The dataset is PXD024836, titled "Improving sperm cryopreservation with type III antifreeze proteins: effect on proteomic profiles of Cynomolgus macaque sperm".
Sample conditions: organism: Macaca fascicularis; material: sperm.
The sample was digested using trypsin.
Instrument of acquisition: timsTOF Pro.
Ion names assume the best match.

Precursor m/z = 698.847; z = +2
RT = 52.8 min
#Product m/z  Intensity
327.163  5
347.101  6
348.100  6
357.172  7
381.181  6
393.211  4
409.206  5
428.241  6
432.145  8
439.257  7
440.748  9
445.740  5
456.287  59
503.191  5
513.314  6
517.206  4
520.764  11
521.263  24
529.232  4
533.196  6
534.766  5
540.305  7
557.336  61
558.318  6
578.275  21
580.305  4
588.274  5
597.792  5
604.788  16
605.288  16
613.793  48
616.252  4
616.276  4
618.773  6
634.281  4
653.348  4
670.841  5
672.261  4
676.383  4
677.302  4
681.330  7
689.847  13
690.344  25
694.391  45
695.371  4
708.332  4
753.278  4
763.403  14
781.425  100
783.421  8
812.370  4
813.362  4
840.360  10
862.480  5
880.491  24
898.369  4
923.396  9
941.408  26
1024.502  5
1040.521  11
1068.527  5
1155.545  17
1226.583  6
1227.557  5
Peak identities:
456.287,y4
557.336,y5 +T
694.391,y6 +H
781.425,y7 +S
880.491,y8 +V
440.748,y8²⁺
1040.521,y9 +C[Carbamidomethyl]
520.764,y9²⁺
1155.545,y10 +D
578.275,y10²⁺
1226.583,y11 +A
613.793,y11²⁺
357.172,b4
517.206,b5 +C[Carbamidomethyl]
616.276,b6 +V
840.360,b8 +SH
941.408,b9 +T
439.257,y4-NH3
540.305,y5-NH3
676.383,y6-H2O
862.480,y8-H2O
604.788,y11-H2O²⁺
605.288,y11-NH3²⁺
923.396,b9-H2O
588.274,a6
812.370,a8
689.847,precursor-H2O²⁺
347.101,int. ADC[Carbamidomethyl]
Suggested sequence: GIADC[Carbamidomethyl]VSHTPALR
Estimated confidence: firm
PTMs: carbamidomethylation on C5
Molecular formula: C58H97N19O19S
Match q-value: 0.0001
Observed mass: 1395.679 Da
Peptide ends: one end was not made by the enzyme
Stretches of unproven order: G1-I2, P10-R13